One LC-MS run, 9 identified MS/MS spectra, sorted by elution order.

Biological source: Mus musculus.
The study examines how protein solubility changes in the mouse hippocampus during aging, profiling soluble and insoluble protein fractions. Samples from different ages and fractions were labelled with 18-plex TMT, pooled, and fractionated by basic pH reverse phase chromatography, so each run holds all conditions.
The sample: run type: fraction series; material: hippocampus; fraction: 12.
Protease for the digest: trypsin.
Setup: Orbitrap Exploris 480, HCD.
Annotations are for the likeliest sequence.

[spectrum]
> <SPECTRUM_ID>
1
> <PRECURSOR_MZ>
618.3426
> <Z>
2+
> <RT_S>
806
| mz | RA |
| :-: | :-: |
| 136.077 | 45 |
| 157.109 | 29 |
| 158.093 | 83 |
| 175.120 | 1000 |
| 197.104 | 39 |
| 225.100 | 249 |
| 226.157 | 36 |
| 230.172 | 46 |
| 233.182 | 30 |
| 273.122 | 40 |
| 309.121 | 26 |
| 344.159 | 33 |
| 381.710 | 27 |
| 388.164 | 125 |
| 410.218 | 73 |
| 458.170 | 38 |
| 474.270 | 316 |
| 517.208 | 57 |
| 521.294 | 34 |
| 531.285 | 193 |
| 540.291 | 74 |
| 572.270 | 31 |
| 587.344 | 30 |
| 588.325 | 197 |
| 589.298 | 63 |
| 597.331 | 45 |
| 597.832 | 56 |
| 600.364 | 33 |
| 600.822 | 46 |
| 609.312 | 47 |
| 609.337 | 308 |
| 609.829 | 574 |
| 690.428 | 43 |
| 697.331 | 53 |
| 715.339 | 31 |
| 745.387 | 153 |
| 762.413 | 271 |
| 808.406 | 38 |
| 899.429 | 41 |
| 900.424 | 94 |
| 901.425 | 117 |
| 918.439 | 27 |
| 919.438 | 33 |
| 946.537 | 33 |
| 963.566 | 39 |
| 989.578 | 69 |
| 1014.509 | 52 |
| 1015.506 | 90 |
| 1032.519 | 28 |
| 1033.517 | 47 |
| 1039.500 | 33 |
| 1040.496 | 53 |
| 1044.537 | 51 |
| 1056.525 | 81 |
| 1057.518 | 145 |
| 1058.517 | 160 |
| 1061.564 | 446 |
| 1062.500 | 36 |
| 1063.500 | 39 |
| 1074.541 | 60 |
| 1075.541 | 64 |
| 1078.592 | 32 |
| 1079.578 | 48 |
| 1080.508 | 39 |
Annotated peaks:
175.120,y1
474.270,y4
589.298,y5
762.413,b4
381.710,b4++
946.537,b6
1061.564,b7
531.285,b7++
157.109,y1-H2O
158.093,y1-NH3
273.122,y2-NH3
344.159,y3-NH3
572.270,y5-NH3
745.387,b4-NH3
1044.537,b7-NH3
609.337,p-H2O++
609.829,p-NH3++
Best hit: [TMTpro]-GREDIADR
Confidence: 90%
Runners-up: nothing close
Mods: a TMTpro tag on the N-terminus
Precursor neutral mass: 1234.671 Da

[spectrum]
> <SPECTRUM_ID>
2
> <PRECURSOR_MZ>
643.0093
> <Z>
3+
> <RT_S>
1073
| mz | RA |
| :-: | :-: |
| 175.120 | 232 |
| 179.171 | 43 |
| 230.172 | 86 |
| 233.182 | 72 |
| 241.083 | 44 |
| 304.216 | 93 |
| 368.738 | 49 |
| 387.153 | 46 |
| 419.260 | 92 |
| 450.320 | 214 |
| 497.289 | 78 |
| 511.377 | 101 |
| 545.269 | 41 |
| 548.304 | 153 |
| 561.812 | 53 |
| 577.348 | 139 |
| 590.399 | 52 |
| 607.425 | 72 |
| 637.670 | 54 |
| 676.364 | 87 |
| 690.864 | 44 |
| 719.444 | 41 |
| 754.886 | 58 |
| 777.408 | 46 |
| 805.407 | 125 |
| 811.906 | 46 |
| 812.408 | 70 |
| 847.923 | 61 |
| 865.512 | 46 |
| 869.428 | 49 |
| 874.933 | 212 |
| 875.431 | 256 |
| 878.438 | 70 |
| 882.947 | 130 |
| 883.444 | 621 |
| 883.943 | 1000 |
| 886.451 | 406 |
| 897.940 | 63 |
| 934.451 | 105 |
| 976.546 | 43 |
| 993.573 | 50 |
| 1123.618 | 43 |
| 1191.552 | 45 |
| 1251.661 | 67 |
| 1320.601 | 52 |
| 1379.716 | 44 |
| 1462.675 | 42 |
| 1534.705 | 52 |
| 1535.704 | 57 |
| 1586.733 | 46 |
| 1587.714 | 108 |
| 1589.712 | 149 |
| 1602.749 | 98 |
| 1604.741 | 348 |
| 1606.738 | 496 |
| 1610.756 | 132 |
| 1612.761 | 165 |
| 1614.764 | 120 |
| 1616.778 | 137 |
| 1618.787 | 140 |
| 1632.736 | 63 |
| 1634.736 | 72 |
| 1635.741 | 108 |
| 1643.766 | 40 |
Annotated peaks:
175.120,y1
607.425,y2
304.216,y2++
368.738,y3++
865.512,y4
993.573,y5
497.289,y5++
561.812,y6++
1251.661,y7
1379.716,y8
754.886,y9++
419.260,b1
548.304,b2
676.364,b3
805.407,b4
934.451,b5
1191.552,b7
1320.601,b8
590.399,y2-NH3
719.444,y3-NH3
976.546,y5-NH3
777.408,a4
387.153,internal-EQE
Best hit: [TMTpro]-NEQEEQEEK[TMTpro]R
Confidence: 99%
Runners-up: nothing close
Mods: a TMTpro tag on the N-terminus and a TMTpro tag on K9
Precursor neutral mass: 1926.006 Da

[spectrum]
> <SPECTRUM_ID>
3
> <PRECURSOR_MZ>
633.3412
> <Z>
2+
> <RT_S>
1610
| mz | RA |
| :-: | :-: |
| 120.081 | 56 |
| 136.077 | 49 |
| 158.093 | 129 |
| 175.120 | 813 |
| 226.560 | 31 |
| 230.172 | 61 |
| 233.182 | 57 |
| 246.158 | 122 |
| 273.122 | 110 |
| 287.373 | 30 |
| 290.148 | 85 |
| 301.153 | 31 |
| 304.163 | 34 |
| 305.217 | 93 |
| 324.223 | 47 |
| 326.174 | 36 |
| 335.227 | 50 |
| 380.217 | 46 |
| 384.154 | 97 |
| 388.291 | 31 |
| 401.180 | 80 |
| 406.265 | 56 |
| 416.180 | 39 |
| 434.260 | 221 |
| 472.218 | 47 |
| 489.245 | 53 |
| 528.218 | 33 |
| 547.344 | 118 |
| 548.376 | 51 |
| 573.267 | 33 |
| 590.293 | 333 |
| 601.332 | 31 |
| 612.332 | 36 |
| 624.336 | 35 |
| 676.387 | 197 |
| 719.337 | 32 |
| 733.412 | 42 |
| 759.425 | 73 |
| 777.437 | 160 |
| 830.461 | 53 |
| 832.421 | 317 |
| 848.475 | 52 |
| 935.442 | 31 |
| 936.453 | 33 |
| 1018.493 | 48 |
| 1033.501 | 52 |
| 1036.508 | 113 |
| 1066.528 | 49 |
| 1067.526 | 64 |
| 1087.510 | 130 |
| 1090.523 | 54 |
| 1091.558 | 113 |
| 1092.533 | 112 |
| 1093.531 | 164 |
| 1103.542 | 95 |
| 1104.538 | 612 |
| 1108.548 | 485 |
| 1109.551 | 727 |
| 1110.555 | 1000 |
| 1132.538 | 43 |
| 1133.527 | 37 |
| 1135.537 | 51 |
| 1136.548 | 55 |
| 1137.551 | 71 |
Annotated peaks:
175.120,y1
290.148,y2
489.245,y4
590.293,y5
719.337,y6
832.421,y7
434.260,b1
547.344,b2
676.387,b3
777.437,b4
848.475,b5
1091.558,b7
158.093,y1-NH3
273.122,y2-NH3
401.180,y3-NH3
472.218,y4-NH3
573.267,y5-NH3
759.425,b4-H2O
830.461,b5-H2O
406.265,a1
624.336,p-H2O++
301.153,internal-TAQ
416.180,internal-TAQD
305.217,intact tag
Best hit: [TMTpro]-ELETAQDR
Confidence: 99%
Runners-up: nothing close
Mods: a TMTpro tag on the N-terminus
Precursor neutral mass: 1264.668 Da

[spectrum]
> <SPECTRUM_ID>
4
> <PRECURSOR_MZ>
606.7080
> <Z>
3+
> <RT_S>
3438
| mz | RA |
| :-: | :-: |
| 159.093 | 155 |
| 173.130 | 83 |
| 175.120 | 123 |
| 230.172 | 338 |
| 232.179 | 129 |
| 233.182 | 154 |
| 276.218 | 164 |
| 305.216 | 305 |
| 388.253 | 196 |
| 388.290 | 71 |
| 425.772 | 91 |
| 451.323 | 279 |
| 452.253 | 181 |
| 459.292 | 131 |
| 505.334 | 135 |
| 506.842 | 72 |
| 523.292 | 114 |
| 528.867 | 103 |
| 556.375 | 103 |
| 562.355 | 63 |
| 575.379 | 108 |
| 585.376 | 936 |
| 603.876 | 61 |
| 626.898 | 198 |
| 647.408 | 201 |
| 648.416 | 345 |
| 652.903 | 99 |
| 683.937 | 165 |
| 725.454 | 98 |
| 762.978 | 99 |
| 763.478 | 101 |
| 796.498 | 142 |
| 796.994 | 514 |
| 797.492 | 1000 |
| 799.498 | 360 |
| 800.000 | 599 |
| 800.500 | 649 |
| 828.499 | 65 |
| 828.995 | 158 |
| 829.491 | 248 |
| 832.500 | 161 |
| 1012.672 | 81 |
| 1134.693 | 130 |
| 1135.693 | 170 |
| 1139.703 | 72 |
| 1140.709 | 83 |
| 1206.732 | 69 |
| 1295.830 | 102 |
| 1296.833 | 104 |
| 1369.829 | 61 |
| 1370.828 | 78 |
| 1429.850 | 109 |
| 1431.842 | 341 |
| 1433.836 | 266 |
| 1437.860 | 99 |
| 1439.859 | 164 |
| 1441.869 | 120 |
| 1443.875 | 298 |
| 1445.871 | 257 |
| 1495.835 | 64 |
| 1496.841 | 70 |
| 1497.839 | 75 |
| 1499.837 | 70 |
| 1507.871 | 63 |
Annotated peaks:
451.323,y1
1012.672,y3
506.842,y3++
556.375,y4++
1295.830,y6
648.416,y6++
683.937,y7++
452.253,b1
523.292,b2
459.292,b2-CH4SO
585.376,p-CH4SO+++
305.216,intact tag
1296.833,y6 isotope
Best hit: [TMTpro]-M[Oxidation]APSVEK[TMTpro]K[TMTpro]
Confidence: 90%
Runners-up: nothing close
Mods: a TMTpro tag on the N-terminus, oxidation on M1, a TMTpro tag on K7 and a TMTpro tag on K8
Precursor neutral mass: 1817.102 Da

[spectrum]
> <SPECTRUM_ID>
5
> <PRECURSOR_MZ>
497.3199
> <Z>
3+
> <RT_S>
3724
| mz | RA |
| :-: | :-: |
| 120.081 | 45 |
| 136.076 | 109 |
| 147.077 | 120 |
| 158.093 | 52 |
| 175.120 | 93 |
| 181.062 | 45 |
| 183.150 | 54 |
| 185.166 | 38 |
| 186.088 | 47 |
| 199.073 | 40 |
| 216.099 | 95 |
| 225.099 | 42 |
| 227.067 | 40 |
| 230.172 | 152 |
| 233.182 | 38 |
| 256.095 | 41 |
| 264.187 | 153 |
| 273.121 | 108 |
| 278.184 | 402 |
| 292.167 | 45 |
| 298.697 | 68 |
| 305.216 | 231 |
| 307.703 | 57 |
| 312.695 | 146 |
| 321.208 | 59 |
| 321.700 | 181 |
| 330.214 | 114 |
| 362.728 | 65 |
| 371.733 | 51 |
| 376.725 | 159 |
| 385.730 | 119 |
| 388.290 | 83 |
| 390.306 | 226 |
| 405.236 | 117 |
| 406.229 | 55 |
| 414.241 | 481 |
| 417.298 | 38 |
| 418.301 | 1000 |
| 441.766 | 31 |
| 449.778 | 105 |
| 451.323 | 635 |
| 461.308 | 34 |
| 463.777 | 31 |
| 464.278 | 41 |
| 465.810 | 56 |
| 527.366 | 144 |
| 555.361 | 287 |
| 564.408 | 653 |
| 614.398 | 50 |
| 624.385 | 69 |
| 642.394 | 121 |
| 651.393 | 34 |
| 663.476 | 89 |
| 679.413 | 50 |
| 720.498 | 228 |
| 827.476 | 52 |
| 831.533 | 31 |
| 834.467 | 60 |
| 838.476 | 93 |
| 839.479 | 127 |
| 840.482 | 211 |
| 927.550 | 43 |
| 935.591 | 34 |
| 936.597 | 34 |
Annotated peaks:
451.323,y1
564.408,y2
663.476,y3
720.498,y4
935.591,y6
418.301,b1
555.361,b2
278.184,b2++
642.394,b3
321.700,b3++
385.730,b4++
827.476,b5
414.241,b5++
463.777,b6++
831.533,y5-NH3
624.385,b3-H2O
312.695,b3-H2O++
376.725,b4-H2O++
405.236,b5-H2O++
390.306,a1
527.366,a2
614.398,a3
158.093,internal-QG-CO
186.088,internal-QG
216.099,internal-SQ
225.099,internal-HS
273.121,internal-SQG
305.216,intact tag
936.597,y6 isotope
Best hit: [TMTpro]-LHSQGVLK[TMTpro]
Confidence: 99%
Runners-up: nothing close
Mods: a TMTpro tag on the N-terminus and a TMTpro tag on K8
Precursor neutral mass: 1488.938 Da

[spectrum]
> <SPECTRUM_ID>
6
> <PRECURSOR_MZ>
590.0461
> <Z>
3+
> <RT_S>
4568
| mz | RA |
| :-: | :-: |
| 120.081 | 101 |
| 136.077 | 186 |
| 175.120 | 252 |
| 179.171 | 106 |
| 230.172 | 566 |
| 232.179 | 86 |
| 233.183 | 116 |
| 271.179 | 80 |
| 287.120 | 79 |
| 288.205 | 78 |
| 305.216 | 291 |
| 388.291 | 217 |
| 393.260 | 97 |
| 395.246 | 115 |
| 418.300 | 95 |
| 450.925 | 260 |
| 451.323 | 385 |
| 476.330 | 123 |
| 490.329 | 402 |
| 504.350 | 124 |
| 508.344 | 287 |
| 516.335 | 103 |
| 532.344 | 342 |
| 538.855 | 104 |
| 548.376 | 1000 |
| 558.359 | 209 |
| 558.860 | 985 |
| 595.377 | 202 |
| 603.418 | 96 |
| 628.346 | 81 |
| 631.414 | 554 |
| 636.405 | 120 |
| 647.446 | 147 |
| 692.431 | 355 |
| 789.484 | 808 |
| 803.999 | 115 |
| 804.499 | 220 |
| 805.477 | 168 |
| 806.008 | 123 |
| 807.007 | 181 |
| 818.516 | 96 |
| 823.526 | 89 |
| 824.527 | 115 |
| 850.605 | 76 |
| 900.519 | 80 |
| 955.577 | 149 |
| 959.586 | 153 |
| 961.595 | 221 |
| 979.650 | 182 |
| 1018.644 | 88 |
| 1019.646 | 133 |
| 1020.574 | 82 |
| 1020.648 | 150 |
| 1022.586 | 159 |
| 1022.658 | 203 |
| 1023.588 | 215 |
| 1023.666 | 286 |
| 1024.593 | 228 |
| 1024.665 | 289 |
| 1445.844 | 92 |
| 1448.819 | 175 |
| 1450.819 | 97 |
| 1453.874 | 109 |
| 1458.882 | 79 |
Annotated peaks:
451.323,y1
508.344,y2
595.377,y3
692.431,y4
789.484,y5
395.246,y5++
850.605,b2
979.650,b3
490.329,b3++
538.855,b4++
900.519,y6-H2O
305.216,intact tag
Best hit: [TMTpro]-K[TMTpro]LEPPSGK[TMTpro]
Confidence: 98%
Runners-up: nothing close
Mods: a TMTpro tag on the N-terminus, a TMTpro tag on K1 and a TMTpro tag on K8
Precursor neutral mass: 1767.116 Da

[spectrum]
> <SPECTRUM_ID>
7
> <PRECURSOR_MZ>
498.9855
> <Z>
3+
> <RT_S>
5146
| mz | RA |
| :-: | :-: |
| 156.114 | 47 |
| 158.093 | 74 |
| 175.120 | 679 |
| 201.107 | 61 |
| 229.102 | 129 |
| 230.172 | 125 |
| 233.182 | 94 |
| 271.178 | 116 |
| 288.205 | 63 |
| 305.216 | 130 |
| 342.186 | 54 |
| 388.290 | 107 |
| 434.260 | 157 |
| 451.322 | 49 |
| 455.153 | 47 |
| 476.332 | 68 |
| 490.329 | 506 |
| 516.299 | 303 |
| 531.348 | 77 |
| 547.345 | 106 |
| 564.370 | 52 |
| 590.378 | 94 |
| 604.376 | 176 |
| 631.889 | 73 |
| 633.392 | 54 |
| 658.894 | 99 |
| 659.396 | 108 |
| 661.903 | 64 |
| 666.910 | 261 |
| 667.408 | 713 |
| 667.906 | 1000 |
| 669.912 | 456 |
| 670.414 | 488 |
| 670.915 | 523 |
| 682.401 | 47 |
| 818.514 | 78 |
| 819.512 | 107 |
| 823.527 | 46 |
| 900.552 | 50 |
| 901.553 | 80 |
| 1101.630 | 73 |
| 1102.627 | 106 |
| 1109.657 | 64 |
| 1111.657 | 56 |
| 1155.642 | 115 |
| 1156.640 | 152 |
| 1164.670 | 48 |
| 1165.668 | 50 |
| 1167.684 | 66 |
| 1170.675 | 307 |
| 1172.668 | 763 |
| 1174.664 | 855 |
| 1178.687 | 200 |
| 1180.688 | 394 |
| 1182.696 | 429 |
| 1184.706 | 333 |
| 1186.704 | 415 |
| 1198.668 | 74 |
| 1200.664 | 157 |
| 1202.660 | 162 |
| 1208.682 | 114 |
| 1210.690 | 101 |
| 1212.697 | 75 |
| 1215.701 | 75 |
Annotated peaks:
175.120,y1
288.205,y2
516.299,y4
531.348,y6++
434.260,b1
547.345,b2
490.329,b3++
604.376,b5++
158.093,y1-NH3
271.178,y2-NH3
305.216,intact tag
Best hit: [TMTpro]-ELK[TMTpro]PMLR
Confidence: 95%
Runners-up: nothing close
Mods: a TMTpro tag on the N-terminus and a TMTpro tag on K3
Precursor neutral mass: 1493.935 Da

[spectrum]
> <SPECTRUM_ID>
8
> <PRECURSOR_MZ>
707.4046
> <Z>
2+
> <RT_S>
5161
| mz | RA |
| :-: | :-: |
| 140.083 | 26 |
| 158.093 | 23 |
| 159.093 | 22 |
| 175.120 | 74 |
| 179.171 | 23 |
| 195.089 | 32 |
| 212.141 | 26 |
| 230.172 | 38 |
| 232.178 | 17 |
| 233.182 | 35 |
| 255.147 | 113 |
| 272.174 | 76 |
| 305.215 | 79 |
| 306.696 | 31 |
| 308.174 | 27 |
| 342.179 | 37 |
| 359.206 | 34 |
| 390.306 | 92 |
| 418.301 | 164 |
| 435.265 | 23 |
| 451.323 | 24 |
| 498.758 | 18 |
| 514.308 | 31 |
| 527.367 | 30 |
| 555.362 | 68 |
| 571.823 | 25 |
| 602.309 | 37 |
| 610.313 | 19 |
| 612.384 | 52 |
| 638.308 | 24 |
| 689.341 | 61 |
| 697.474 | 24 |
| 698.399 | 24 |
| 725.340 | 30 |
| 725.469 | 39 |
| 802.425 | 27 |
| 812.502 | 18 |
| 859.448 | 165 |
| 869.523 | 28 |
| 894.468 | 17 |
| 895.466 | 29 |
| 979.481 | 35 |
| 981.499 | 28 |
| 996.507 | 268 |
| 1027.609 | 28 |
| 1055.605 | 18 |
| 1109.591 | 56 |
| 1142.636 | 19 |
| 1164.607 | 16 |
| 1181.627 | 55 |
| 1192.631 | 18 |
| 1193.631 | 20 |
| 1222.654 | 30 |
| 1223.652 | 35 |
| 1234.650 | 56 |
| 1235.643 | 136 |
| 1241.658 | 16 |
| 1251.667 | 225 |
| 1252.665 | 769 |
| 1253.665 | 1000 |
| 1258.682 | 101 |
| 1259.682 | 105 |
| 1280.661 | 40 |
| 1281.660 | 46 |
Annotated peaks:
175.120,y1
272.174,y2
359.206,y3
602.309,y5
689.341,y6
802.425,y7
859.448,y8
996.507,y9
498.758,y9++
418.301,b1
555.362,b2
612.384,b3
725.469,b4
812.502,b5
869.523,b6
435.265,b6++
1055.605,b7
1142.636,b8
571.823,b8++
158.093,y1-NH3
255.147,y2-NH3
342.179,y3-NH3
979.481,y9-NH3
390.306,a1
527.367,a2
697.474,a4
1027.609,a7
698.399,p-H2O++
308.174,internal-HGI
159.093,imm. W
305.215,intact tag
Best hit: [TMTpro]-LHGISGWSPR
Confidence: 99%
Runners-up: nothing close
Mods: a TMTpro tag on the N-terminus
Precursor neutral mass: 1412.795 Da

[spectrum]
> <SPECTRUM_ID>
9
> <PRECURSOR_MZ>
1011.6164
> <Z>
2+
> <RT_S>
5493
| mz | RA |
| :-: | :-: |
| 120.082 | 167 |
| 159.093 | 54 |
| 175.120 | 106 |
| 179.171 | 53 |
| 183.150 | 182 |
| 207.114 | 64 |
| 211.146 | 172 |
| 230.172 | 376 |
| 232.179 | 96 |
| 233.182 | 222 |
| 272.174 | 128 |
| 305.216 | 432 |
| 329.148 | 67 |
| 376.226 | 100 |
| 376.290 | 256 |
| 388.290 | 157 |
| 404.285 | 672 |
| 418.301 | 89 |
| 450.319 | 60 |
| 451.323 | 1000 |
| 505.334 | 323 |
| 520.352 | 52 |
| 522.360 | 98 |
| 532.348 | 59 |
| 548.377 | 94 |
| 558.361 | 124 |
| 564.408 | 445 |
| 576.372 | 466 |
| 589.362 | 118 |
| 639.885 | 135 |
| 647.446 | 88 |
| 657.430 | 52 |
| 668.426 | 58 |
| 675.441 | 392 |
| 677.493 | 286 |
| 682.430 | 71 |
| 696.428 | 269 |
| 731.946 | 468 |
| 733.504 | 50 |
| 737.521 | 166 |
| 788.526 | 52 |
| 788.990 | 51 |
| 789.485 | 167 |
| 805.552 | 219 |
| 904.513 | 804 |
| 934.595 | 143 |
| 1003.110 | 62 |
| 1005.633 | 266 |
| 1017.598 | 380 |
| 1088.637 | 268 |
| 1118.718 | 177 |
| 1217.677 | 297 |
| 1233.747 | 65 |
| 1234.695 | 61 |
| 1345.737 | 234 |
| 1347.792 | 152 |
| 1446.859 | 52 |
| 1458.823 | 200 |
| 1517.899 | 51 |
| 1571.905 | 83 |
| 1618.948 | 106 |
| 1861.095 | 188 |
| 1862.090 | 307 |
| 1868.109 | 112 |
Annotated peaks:
451.323,y1
564.408,y2
677.493,y3
805.552,y4
934.595,y5
1005.633,y6
1118.718,y7
1233.747,y8
1347.792,y9
1446.859,y10
1517.899,y11
1618.948,y12
404.285,b1
505.334,b2
576.372,b3
675.441,b4
789.485,b5
904.513,b6
1017.598,b7
1088.637,b8
1217.677,b9
1345.737,b10
1458.823,b11
1571.905,b12
788.526,y4-NH3
558.361,b3-H2O
657.430,b4-H2O
376.290,a1
548.377,a3
647.446,a4
1003.110,p-NH3++
329.148,internal-VND
305.216,intact tag
Best hit: [TMTpro]-VTAVNDIAEQLLK[TMTpro]
Confidence: 99%
Runners-up: nothing close
Mods: a TMTpro tag on the N-terminus and a TMTpro tag on K13
Precursor neutral mass: 2021.218 Da